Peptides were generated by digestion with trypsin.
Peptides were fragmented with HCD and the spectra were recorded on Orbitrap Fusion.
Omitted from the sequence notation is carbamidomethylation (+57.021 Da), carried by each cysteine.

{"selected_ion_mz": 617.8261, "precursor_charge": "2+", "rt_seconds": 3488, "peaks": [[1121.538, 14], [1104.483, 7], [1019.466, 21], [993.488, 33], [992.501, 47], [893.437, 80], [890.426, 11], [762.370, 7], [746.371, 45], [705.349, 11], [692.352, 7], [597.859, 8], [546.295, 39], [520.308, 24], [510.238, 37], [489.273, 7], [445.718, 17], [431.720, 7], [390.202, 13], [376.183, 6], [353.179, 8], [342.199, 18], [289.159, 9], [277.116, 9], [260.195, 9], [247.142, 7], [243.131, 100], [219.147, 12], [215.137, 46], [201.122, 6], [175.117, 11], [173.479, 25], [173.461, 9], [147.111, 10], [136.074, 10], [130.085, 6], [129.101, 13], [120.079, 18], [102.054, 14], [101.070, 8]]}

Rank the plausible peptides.
IEVFEAGTVGGR [near certain, 99%]

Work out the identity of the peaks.
102.054	imm E
120.079	imm F
175.117	y1
201.122	internal-TV
215.137	a2
219.147	internal-VF-CO
243.131	b2
247.142	internal-VF
277.116	internal-FE
289.159	y3
342.199	b3
376.183	internal-EVF
489.273	b4
546.295	y6
746.371	b7
893.437	y9
992.501	y10
1121.538	y11

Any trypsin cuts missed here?
There are none.

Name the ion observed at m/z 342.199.
That peak, m/z 342.199, is b3: the first 3 residues (IEV), charge 1+.

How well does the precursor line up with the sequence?
Calc. m/z 617.8250, error +1.9 ppm.

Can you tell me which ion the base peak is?
The signal at m/z 243.131 is annotated b2: the first 2 residues (IE), charge 1+.